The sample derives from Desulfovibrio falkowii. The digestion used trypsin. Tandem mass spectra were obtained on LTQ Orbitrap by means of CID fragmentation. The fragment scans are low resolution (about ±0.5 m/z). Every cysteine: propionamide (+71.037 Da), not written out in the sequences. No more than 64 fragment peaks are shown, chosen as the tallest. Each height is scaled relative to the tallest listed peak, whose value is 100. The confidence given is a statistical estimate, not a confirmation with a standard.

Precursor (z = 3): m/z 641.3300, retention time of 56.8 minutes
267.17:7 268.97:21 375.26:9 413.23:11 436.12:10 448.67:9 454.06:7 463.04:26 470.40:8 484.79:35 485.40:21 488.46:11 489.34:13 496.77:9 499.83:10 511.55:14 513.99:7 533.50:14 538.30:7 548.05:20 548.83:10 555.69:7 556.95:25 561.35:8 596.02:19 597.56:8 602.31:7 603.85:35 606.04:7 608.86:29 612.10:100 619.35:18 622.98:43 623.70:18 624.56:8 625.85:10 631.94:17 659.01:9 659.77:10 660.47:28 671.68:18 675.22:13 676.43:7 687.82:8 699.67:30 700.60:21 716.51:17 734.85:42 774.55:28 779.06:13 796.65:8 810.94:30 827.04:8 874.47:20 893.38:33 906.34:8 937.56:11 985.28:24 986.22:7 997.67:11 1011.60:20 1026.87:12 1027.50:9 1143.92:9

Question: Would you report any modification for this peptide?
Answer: None.

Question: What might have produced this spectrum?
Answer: HMRPNPYAQQPGGIVEK
ID confidence: confident

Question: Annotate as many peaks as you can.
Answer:
268.97 b2
375.26 y3
448.67 b7^2
488.46 y4
513.99 y10^2
602.31 y6
612.10 b10^2
619.35 b5-17
699.67 y7
774.55 b14^2
893.38 y16^2

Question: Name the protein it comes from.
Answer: Large ribosomal subunit protein uL24 (rplX, A0ABQ0E9X9), residues 47 to 63.

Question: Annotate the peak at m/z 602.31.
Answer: The ion at m/z 602.31 is y6, corresponding to the last 6 residues (GGIVEK), charge 1+.